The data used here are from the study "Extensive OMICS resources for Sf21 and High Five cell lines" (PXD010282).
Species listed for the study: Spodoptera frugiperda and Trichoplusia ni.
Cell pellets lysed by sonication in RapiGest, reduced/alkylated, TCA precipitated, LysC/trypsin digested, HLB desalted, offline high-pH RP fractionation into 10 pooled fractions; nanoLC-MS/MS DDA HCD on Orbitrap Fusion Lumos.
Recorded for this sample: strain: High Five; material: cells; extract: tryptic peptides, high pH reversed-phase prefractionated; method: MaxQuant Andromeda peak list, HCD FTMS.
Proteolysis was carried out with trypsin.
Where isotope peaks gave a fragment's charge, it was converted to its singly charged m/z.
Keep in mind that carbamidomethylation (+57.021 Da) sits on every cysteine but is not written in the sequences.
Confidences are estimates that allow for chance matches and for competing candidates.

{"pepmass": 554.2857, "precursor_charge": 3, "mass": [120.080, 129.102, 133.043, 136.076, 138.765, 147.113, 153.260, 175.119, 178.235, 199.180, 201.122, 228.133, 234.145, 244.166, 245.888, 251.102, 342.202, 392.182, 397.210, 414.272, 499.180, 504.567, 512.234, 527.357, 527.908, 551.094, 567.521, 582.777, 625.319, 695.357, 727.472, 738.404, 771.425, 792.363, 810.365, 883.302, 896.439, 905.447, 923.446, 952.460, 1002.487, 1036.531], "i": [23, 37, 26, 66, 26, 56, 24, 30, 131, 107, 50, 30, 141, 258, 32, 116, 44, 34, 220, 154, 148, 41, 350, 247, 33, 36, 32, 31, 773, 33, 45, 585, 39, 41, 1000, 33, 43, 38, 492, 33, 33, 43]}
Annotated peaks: {"147.113": "y1", "234.145": "y2", "397.210": "y3", "512.234": "y4", "625.319": "y5", "738.404": "y6", "810.365": "b8", "923.446": "b9", "1036.531": "b10", "129.102": "y1-18", "251.102": "YS internal", "342.202": "DIL internal", "392.182": "LDY internal", "499.180": "PNDGD internal", "136.076": "imm(Y)"}
Possible identities:
1) IPTPNDGDILLDYSK (0.99)
PTMs: none; Calculated mass: 1659.8356 Da; Mass error: -0.2 ppm; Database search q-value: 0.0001; Neutral mass: 1659.835 Da; Order not fixed by the main ion series: I1-D8